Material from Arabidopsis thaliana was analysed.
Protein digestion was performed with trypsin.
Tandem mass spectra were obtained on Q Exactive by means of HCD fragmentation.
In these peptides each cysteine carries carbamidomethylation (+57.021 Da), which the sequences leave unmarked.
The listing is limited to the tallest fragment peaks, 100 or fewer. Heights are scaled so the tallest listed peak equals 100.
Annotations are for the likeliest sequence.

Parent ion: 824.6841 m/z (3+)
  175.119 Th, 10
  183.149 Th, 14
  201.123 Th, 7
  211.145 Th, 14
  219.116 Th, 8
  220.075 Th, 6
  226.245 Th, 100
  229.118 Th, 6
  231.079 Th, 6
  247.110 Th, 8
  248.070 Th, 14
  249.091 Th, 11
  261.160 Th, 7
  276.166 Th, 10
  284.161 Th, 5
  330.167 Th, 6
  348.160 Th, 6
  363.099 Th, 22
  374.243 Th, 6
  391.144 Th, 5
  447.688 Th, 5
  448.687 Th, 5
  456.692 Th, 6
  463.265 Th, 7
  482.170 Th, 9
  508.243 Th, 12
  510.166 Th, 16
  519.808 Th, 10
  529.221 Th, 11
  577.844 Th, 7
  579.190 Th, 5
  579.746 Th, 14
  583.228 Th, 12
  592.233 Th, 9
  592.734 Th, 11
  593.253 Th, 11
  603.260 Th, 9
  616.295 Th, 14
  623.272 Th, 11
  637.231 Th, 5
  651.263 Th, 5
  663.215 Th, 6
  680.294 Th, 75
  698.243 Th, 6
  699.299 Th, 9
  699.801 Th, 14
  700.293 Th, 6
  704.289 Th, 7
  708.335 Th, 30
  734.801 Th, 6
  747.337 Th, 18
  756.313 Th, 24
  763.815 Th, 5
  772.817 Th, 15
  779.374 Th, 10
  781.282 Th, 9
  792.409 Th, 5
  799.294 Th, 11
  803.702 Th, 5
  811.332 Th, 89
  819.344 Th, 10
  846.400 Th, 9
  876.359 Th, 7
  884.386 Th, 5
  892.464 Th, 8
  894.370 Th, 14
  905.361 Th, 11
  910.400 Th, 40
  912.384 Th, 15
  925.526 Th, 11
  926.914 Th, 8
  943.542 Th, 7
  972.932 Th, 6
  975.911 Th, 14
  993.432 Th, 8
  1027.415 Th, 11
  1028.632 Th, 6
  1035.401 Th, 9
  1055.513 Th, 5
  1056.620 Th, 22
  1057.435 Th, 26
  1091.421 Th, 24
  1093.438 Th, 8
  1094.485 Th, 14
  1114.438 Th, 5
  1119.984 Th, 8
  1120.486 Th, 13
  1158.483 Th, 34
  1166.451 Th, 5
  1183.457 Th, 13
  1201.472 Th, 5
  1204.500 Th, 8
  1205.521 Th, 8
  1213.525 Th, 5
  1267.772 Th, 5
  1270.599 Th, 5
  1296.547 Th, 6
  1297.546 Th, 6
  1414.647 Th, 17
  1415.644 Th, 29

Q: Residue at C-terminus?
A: That is lysine (K).

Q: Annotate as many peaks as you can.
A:
| m/z | ion |
|---|---|
| 811.332 | y7 |
| 680.294 | y6 |
| 910.400 | y8 |
| 1158.483 | y10 |
| 1057.435 | y9 |
| 363.099 | b3 |
| 747.337 | y7-CH4SO |
| 510.166 | b4 |
| 912.384 | b8 |
| 894.370 | b8-H2O |
| 248.070 | b2 |
| 579.746 | y10++ |
| 616.295 | y6-CH4SO |
| 1094.485 | y10-CH4SO |
| 1183.457 | b11-H2O |
| 508.243 | y4 |
| 623.272 | y5 |
| 529.221 | y9++ |
| 1027.415 | b9 |
| 799.294 | b7 |
| 482.170 | a4 |
| 846.400 | y8-CH4SO |
| 781.282 | b7-H2O |
| 220.075 | a2 |
| 698.243 | b6 |
| 348.160 | internal-TM[Oxidation]V |
| 330.167 | internal-TID |
| 1297.546 | b12-H2O isotope |
| 1296.547 | b12-H2O |
| 972.932 | y18-H2O++ |
| 1114.438 | b10 |
| 579.190 | b5-H2O |
| 884.386 | a8 |
| 1201.472 | b11 |

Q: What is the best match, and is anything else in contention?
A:
1. CSDFSTTIDSSLTM[Oxidation]VMGDDM[Oxidation]VK, secure, 99%
Apparently also in the isolation window: RFAILSGPTIPIIGEGDEEANDR/3 at m/z 824.09, with y1 175.119, y8 905.361, b9 943.542, b10 1056.620, y10 1091.421, y13 1414.647